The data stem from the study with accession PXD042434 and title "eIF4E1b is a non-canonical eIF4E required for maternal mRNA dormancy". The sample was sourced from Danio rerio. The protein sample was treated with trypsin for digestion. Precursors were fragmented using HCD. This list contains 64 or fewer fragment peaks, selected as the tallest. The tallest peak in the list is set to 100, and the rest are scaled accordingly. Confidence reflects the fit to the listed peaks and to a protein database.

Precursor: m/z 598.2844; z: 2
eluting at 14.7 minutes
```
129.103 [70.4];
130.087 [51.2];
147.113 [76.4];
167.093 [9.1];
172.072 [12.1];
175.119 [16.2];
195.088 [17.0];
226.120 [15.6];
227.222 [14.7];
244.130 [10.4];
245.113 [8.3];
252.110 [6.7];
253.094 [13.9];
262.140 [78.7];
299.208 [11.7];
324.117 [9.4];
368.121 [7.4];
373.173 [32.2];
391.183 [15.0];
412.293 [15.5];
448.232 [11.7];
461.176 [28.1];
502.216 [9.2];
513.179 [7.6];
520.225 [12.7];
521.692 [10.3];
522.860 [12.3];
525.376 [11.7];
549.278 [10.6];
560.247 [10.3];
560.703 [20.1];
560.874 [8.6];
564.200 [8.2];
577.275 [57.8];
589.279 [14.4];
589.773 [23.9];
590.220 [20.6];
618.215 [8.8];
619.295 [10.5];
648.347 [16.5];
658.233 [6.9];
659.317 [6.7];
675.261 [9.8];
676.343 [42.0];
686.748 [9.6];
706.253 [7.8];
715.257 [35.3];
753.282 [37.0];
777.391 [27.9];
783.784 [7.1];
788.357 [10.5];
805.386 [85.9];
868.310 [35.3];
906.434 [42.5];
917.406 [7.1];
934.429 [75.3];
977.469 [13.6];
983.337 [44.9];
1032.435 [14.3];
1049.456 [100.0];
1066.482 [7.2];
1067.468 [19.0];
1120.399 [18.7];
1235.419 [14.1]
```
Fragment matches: b8 at 1049.456 | b6 at 805.386 | y2 at 262.140 | y1 at 147.113 | b7 at 934.429 | y1-H2O at 129.103 | b4 at 577.275 | y1-NH3 at 130.087 | a7 at 906.434 | b5 at 676.343 | y3-H2O at 373.173 | a6 at 777.391 | parent-NH3^2+ at 589.773 | a5 at 648.347 | y3 at 391.183 | parent-H2O^2+ at 589.279 | b8-NH3 at 1032.435 | y4 at 520.225 | b3 at 448.232 | a4 at 549.278 | b6-NH3 at 788.357 | y5 at 619.295 | y2-H2O at 244.130 | b4-NH3 at 560.247 | y4-H2O at 502.216 | y2-NH3 at 245.113 | b7-NH3 at 917.406 | b5-NH3 at 659.317
Peptide: RYQEVEEDK [almost certain]
Modified residues: none
Formula: C50H78N14O20
Precursor error: +2.1 ppm
Share of listed intensity explained: 63%
Bonds covered: 6 of 8
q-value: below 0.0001
Species: Danio rerio
Observed mass: 1194.554 Da